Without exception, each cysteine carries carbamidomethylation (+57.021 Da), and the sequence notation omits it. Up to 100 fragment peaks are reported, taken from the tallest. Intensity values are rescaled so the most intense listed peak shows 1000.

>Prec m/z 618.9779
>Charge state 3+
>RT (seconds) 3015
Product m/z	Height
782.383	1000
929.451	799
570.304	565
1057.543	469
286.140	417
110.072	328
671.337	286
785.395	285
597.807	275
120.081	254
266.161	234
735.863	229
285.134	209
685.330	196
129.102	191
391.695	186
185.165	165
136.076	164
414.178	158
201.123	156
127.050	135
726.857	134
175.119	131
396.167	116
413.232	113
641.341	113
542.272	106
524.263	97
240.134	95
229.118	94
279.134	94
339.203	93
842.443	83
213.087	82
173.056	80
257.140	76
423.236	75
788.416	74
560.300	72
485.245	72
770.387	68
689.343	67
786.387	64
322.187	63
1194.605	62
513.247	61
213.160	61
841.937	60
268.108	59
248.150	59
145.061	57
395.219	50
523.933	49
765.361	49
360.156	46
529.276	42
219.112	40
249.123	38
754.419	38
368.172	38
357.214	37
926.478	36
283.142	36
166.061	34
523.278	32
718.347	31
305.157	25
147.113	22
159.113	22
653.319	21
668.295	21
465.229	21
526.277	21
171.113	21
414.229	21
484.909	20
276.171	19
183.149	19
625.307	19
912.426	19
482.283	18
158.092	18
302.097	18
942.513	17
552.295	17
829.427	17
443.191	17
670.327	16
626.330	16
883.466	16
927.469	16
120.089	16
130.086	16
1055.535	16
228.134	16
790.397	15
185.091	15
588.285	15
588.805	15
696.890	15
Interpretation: GDLVEFHKFPN[+0.9840]FTFR
Confidence: 0.99
Modified residues: deamidation on N11 | Monoisotopic mass: 1853.9101 Da | Error: +1.0 ppm | Intensity explained: 79% | Species: Homo sapiens | Observed mass: 1853.912 Da
Ions assigned:
  110.072 imm. H
  120.081 imm. F
  145.061 a2
  158.092 y1-NH3
  173.056 b2
  175.119 y1
  185.091 internal-PN[+0.9840]-CO
  185.165 internal-LV-CO
  201.123 internal-DL-CO
  213.087 internal-PN[+0.9840]
  213.160 internal-LV
  229.118 internal-DL
  249.123 internal-FT
  257.140 internal-FH-CO
  266.161 internal-HK
  276.171 internal-KF
  285.134 internal-FH
  286.140 b3
  305.157 y2-NH3
  322.187 y2
  360.156 internal-FPN[+0.9840]
  391.695 y6++
  396.167 internal-EFH-H2O
  413.232 internal-FHK
  414.178 internal-EFH
  423.236 y3
  465.229 y7++
  513.247 internal-VEFH
  523.933 y12+++
  529.276 y8++
  542.272 internal-EFHK
  552.295 y4-H2O
  560.300 internal-FHKF
  570.304 y4
  588.805 y9-H2O++
  597.807 y9++
  671.337 y10++
  685.330 y5
  726.857 y11-H2O++
  735.863 y11++
  765.361 y6-NH3
  782.383 y6
  785.395 y12++
  841.937 y13++
  842.443 y13++ 13C
  912.426 y7-NH3
  926.478 b8
  929.451 y7
  1055.535 b9-H2O
  1057.543 y8
  1194.605 y9

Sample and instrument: The biological source of the sample is Homo sapiens. The fragments were produced by HCD.